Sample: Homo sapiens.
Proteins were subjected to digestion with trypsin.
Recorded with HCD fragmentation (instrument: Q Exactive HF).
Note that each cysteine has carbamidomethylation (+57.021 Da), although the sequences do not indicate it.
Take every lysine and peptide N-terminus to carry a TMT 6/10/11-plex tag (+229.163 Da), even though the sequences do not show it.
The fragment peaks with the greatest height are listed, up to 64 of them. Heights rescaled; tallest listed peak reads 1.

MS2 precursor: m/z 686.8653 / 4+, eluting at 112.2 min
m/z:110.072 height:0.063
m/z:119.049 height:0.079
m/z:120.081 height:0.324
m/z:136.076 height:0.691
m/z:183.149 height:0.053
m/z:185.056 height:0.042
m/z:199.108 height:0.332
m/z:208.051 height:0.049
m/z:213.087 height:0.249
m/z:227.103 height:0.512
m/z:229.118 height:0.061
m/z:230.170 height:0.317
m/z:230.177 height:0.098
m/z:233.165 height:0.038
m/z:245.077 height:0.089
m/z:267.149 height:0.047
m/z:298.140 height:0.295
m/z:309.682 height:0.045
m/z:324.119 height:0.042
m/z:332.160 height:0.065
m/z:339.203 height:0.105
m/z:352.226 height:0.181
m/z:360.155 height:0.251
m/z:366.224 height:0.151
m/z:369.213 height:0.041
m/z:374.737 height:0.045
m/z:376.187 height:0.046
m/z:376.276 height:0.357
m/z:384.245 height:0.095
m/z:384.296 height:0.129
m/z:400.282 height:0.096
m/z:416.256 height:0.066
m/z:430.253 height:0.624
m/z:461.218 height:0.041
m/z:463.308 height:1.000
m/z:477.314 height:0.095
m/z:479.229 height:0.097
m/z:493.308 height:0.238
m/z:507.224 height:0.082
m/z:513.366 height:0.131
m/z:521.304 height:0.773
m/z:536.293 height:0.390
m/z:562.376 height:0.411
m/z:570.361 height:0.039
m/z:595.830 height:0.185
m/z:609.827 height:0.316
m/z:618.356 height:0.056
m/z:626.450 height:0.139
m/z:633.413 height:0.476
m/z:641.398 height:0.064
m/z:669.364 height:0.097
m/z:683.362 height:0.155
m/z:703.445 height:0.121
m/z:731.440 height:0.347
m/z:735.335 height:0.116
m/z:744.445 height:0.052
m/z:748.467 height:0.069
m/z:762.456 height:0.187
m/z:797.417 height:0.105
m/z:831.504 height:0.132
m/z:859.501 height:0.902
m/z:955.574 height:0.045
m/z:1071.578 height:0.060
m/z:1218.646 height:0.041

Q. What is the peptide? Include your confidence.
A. PGHPLQPDFFLDEYPEAVSK
Probability: 99%

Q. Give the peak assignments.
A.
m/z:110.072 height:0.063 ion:H immonium
m/z:119.049 height:0.079 ion:?
m/z:120.081 height:0.324 ion:F immonium
m/z:136.076 height:0.691 ion:Y immonium
m/z:183.149 height:0.053 ion:?
m/z:185.056 height:0.042 ion:?
m/z:199.108 height:0.332 ion:int. PE-CO
m/z:208.051 height:0.049 ion:?
m/z:213.087 height:0.249 ion:int. PD
m/z:227.103 height:0.512 ion:int. PE
m/z:229.118 height:0.061 ion:int. LD
m/z:230.170 height:0.317 ion:intact tag
m/z:230.177 height:0.098 ion:?
m/z:233.165 height:0.038 ion:?
m/z:245.077 height:0.089 ion:int. DE
m/z:267.149 height:0.047 ion:?
m/z:298.140 height:0.295 ion:int. PEA
m/z:309.682 height:0.045 ion:b4++
m/z:324.119 height:0.042 ion:?
m/z:332.160 height:0.065 ion:?
m/z:339.203 height:0.105 ion:int. PLQ
m/z:352.226 height:0.181 ion:?
m/z:360.155 height:0.251 ion:int. PDF
m/z:366.224 height:0.151 ion:b5++
m/z:369.213 height:0.041 ion:?
m/z:374.737 height:0.045 ion:?
m/z:376.187 height:0.046 ion:int. FLD
m/z:376.276 height:0.357 ion:y1+
m/z:384.245 height:0.095 ion:b2+
m/z:384.296 height:0.129 ion:?
m/z:400.282 height:0.096 ion:?
m/z:416.256 height:0.066 ion:?
m/z:430.253 height:0.624 ion:b6++
m/z:461.218 height:0.041 ion:?
m/z:463.308 height:1.000 ion:y2+
m/z:477.314 height:0.095 ion:?
m/z:479.229 height:0.097 ion:?
m/z:493.308 height:0.238 ion:a3+
m/z:507.224 height:0.082 ion:int. PDFF
m/z:513.366 height:0.131 ion:?
m/z:521.304 height:0.773 ion:b3+
m/z:536.293 height:0.390 ion:b8++
m/z:562.376 height:0.411 ion:y3+
m/z:570.361 height:0.039 ion:?
m/z:595.830 height:0.185 ion:?
m/z:609.827 height:0.316 ion:b9++
m/z:618.356 height:0.056 ion:b4+
m/z:626.450 height:0.139 ion:?
m/z:633.413 height:0.476 ion:y4+
m/z:641.398 height:0.064 ion:?
m/z:669.364 height:0.097 ion:?
m/z:683.362 height:0.155 ion:b10++
m/z:703.445 height:0.121 ion:a5+
m/z:731.440 height:0.347 ion:b5+
m/z:735.335 height:0.116 ion:int. PDFFLD
m/z:744.445 height:0.052 ion:y5-H2O+
m/z:748.467 height:0.069 ion:?
m/z:762.456 height:0.187 ion:y5+
m/z:797.417 height:0.105 ion:b12++
m/z:831.504 height:0.132 ion:a6+
m/z:859.501 height:0.902 ion:b6+
m/z:955.574 height:0.045 ion:?
m/z:1071.578 height:0.060 ion:b8+
m/z:1218.646 height:0.041 ion:b9+

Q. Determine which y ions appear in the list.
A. y1, y2, y3, y4 and y5.